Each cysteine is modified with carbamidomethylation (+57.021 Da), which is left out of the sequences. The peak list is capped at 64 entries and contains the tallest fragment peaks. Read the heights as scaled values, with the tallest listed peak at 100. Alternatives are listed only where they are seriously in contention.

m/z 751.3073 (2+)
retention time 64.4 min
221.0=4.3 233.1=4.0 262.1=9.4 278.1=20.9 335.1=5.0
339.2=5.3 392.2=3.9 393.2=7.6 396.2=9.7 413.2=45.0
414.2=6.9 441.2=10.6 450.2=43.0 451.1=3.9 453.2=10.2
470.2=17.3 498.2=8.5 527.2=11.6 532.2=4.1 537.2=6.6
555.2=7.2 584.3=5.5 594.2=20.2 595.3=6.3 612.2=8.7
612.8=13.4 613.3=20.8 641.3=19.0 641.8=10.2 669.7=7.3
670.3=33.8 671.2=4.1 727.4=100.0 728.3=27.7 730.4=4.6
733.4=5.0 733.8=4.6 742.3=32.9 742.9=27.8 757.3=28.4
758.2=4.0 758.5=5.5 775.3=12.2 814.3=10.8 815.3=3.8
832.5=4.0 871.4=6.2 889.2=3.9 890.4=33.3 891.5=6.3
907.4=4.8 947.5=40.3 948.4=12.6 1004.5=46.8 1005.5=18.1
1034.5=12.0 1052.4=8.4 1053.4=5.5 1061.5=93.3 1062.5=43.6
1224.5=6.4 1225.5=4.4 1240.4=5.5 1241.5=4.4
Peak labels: 262.1 is y2 +SR, 393.2 is y3 +M, 450.2 is y4 +G, 613.3 is y5 +Y, 670.3 is y6 +G, 727.4 is y7 +G, 890.4 is y8 +Y, 947.5 is y9 +G, 1004.5 is y10 +G, 1061.5 is y11 +G, 1224.5 is y12 +Y, 612.8 is y12++, 641.3 is y13++ +G, 669.7 is y14++ +G, 221.0 is b2 +YG, 278.1 is b3 +G, 441.2 is b4 +Y, 498.2 is b5 +G, 555.2 is b6 +G, 612.2 is b7 +G, 775.3 is b8 +Y, 832.5 is b9 +G, 1052.4 is b11 +GY, 1240.4 is b13 +GM, 537.2 is b6-H2O, 594.2 is b7-H2O, 757.3 is b8-H2O, 814.3 is b9-H2O, 871.4 is b10-H2O, 1034.5 is b11-H2O, 413.2 is a4, 470.2 is a5, 527.2 is a6, 584.3 is a7, 742.3 is parent-H2O++, 451.1 is y4 isotope, 671.2 is y6 isotope, 728.3 is y7 isotope, 758.2 is b8-H2O isotope, 815.3 is b9-H2O isotope, 891.5 is y8 isotope, 948.4 is y9 isotope, 1005.5 is y10 isotope, 1053.4 is b11 isotope, 1062.5 is y11 isotope, 1225.5 is y12 isotope, 1241.5 is b13 isotope
Rank 1: YGGYGGGYGGYGMSR
Reliability: 99%
Next best: none in contention
PTMs: none; Monoisotopic mass: 1500.6092 Da; Matched intensity: 88%; Bond coverage: 13 of 14; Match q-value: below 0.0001; From protein: Uncharacterized protein (AB1Y20_014688, A0AB34IBK7); Residues: 279-293; Species: Prymnesium parvum; Stretches of unproven order: S14-R15

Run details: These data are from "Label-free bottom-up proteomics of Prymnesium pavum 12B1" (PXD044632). Origin (species): Prymnesium parvum. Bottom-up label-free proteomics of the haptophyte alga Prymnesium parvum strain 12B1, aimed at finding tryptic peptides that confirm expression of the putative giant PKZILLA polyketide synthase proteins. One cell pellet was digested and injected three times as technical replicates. The sample: strain: 12B1; material: lyophilized cell pellet; extract: tryptic peptides (urea/SDS lysate). Enzyme used for proteolysis: trypsin. Recorded with CID fragmentation (instrument: Orbitrap Fusion). MS2 resolution: low (0.5 m/z tolerance).